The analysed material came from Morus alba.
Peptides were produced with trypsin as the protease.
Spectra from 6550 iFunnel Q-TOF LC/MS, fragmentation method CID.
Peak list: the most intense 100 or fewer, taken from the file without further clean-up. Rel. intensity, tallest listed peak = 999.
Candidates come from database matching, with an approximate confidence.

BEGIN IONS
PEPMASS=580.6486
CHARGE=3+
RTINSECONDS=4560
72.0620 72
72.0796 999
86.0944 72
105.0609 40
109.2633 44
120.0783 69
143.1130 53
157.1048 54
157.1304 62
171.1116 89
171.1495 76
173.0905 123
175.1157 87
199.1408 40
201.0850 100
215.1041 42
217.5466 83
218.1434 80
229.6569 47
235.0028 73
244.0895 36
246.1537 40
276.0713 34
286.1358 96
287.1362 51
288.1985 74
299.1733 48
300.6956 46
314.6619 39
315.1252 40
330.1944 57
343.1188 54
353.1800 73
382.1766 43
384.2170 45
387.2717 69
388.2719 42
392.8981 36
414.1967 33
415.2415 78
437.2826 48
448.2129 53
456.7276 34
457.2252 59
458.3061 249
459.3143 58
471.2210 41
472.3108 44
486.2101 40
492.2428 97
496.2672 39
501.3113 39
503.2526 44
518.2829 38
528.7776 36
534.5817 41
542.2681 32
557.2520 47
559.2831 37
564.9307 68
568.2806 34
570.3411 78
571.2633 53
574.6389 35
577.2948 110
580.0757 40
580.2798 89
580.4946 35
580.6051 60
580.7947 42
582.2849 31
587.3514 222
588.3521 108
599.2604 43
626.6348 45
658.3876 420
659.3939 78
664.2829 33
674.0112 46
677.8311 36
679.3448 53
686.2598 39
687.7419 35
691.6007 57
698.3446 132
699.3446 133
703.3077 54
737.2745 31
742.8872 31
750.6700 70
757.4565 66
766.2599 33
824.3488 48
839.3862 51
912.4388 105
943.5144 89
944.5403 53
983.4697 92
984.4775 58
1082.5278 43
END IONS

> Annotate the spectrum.
175.12	y1 +R
288.20	y2 +L
387.27	y3 +V
458.31	y4 +A
229.66	y4++
587.35	y5 +E
658.39	y6 +A
757.46	y7 +V
943.51	y9 +DA
742.89	y14++
199.14	b2 +VV
384.22	b4 +GQ
698.34	b7 +DQA
912.44	b9 +VD
983.47	b10 +A
1082.53	b11 +V
171.15	a2
574.64	parent-H2O+++
171.11	int. AV
173.09	int. AE-CO
201.09	int. AE
244.09	int. QD
414.20	int. DQAV
72.08	imm. V
86.09	imm. L/I
588.35	y5 iso1
659.39	y6 iso1
984.48	b10 iso1

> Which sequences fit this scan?
- VVGQDQAVDAVAEAVLR, probability 0.99

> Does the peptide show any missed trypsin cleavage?
Zero missed sites.

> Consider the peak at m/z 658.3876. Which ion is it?
Ion y6 is the peak at m/z 658.3876: the last 6 residues (AEAVLR), charge 1+.

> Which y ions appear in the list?
y1, y2, y3, y4, y5, y6, y7, y9 and y14.

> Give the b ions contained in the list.
b2, b4, b7, b9, b10 and b11.